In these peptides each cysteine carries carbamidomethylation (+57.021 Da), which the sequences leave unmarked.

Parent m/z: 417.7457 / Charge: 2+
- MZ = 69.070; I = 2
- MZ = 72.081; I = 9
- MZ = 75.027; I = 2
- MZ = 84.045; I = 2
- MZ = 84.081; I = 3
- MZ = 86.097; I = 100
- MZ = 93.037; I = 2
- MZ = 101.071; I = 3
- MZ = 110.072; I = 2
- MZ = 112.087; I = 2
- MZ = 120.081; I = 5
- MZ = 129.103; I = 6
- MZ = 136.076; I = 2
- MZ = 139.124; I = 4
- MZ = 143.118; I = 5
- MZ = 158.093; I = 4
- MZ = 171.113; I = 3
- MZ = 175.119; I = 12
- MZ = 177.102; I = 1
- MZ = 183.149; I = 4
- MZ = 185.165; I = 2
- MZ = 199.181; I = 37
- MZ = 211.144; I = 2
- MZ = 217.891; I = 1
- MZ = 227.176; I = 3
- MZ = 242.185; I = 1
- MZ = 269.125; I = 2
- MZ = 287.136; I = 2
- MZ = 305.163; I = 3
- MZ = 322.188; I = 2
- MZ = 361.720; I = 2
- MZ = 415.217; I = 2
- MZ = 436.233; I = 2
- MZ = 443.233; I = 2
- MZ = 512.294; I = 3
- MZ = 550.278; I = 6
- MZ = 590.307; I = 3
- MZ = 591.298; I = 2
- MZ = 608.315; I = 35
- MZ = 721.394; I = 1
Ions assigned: imm. Q-NH3 84.05 | imm. L/I 86.10 | imm. Q 101.07 | imm. R-NH3 112.09 | imm. F 120.08 | internal-LG-CO 143.12 | y(1)-NH3 158.09 | internal-LG 171.11 | y(1) 175.12 | a(2) 199.18 | b(2) 227.18 | internal-GQT-H2O 269.13 | internal-GQT 287.14 | y(2)-NH3 305.16 | y(2) 322.19 | y(5)-H2O 590.31 | y(5) 608.32 | y(6) 721.39
Suggested sequence: LLGQTFR (strong)
Modifications: none | Monoisotopic mass: 833.4759 Da | Precursor error: +1.1 ppm | Bonds covered: 4 of 6 | Source protein: NHS-like protein 2 (Nhsl2, B1AXH1) | Position in protein: 157-163 | Organism: Mus musculus | Neutral mass: 833.477 Da

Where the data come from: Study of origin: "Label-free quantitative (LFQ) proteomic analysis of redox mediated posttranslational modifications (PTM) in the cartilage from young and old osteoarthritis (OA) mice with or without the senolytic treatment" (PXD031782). Species: Mus musculus. Experimental condition: strain: C57BL/6; material: knee joint cartilage; health: osteoarthritis (anterior cruciate ligament transection). Peptides were produced with trypsin as the protease. Instrument: Q Exactive HF.